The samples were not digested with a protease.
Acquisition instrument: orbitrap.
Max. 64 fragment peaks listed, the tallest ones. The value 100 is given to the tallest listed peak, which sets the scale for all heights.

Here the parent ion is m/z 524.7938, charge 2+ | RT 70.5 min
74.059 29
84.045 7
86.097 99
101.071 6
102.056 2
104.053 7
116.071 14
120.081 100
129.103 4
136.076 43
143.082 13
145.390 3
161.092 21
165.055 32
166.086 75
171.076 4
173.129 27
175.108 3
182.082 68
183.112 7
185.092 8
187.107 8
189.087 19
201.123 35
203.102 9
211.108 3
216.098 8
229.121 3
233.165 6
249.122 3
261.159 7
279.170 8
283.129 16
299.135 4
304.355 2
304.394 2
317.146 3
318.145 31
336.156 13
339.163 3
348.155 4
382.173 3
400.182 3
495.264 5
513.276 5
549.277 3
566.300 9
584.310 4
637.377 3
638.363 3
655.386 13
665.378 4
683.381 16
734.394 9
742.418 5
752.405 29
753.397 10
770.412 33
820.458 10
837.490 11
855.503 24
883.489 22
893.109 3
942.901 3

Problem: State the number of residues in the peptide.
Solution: The peptide is 9 residues long.

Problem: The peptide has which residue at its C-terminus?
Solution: Phenylalanine, written F.

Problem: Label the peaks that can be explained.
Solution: 84.045 -> immonium E-H2O; 86.097 -> immonium L/I; 101.071 -> immonium Q; 102.056 -> a1; 120.081 -> immonium F; 166.086 -> y1; 187.107 -> int VS; 201.123 -> a2; 211.108 -> b2-H2O; 229.121 -> b2; 261.159 -> y2-H2O; 279.170 -> y2; 339.163 -> b3-H2O; 495.264 -> b4-H2O; 513.276 -> b4; 566.300 -> b5-H2O; 584.310 -> b5; 655.386 -> a6; 665.378 -> b6-H2O; 683.381 -> b6; 742.418 -> a7; 752.405 -> b7-H2O; 753.397 -> b7-NH3; 770.412 -> b7; 820.458 -> y7; 855.503 -> a8; 883.489 -> b8

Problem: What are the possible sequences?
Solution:
* EVQRAVSLF (99%)

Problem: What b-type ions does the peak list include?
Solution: b2, b4, b5, b6, b7 and b8.

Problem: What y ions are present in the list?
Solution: y1, y2 and y7.

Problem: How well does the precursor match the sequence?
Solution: From the calculated m/z, 524.7929, an error of +1.7 ppm follows.